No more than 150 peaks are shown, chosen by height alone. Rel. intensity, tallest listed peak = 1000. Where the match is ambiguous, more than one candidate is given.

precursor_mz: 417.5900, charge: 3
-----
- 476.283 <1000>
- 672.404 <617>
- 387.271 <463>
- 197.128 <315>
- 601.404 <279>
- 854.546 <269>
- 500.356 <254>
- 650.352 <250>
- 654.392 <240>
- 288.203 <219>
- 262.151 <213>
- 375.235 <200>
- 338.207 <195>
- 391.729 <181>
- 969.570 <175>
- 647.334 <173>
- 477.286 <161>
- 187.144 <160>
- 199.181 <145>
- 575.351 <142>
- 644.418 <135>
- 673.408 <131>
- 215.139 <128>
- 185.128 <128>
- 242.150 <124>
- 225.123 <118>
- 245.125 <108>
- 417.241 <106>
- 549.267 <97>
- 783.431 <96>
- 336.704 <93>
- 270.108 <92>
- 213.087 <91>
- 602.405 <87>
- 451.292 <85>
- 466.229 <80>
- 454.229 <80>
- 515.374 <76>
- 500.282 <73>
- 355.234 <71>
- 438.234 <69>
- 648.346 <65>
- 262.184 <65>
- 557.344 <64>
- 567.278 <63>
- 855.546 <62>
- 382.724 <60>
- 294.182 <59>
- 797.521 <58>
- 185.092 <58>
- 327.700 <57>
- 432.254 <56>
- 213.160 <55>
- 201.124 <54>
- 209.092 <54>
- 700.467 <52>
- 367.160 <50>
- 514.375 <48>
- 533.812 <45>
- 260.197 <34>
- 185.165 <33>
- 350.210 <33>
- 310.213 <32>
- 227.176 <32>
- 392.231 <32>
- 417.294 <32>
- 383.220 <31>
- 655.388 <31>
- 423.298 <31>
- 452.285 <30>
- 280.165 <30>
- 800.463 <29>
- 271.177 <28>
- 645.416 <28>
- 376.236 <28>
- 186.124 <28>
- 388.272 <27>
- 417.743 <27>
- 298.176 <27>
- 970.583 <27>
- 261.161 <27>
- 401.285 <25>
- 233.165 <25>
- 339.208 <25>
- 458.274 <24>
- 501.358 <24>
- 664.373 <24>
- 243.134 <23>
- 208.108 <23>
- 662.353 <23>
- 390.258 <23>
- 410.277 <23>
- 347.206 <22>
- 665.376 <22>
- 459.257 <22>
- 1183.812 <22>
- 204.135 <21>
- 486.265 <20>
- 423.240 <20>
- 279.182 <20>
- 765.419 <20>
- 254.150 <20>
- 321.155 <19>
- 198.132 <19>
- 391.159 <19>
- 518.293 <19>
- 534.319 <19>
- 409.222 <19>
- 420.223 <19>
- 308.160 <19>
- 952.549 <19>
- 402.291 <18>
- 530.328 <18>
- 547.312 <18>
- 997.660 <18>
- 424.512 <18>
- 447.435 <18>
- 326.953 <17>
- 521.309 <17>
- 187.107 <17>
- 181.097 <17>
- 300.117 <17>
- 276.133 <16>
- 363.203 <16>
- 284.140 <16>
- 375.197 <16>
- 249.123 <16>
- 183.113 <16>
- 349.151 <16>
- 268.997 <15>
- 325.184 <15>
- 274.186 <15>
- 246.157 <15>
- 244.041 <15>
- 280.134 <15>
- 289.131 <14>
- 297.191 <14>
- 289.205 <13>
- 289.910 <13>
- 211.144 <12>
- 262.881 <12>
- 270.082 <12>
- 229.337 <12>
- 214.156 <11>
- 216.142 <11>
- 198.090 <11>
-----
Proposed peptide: ALPDGPVTIVIR
Posterior probability: 99%
Modifications: none
Theoretical neutral mass: 1249.7394 Da
Precursor error: +7.0 ppm
Backbone bonds with an ion: 9 of 11
Protein match: Pro-interleukin-16 (IL16, Q14005)
Protein's organism: Homo sapiens
Residues the ladder does not order: A1-L2, I11-R12
Fragment ions:
b2	185.13
internal-GPV	254.15
internal-PDG	270.11
y2-NH3	271.18
internal-PVT-H2O	280.17
y2	288.20
y2 M+1	289.21
internal-PVT	298.18
internal-PDGP	367.16
y3	387.27
y3 M+1	388.27
y7-H2O 2+	390.26
b5	454.23
internal-PDGPV	466.23
y9-H2O 2+	476.28
y4	500.36
y4 M+1	501.36
y10 2+	533.81
y10 2+ M+1	534.32
internal-PDGPVT	567.28
y5	601.40
y5 M+1	602.41
b7	650.35
y6	700.47
y7	797.52
y8	854.55
y8 M+1	855.55
y9-NH3	952.55
y9	969.57

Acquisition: The origin of the sample is Homo sapiens. The sample: material: exosomes (extracellular vesicles) from AML blasts; clinical group: acute myeloid leukemia; method: LC-MS/MS, Q Exactive. Protease: trypsin. Fragmentation used: HCD.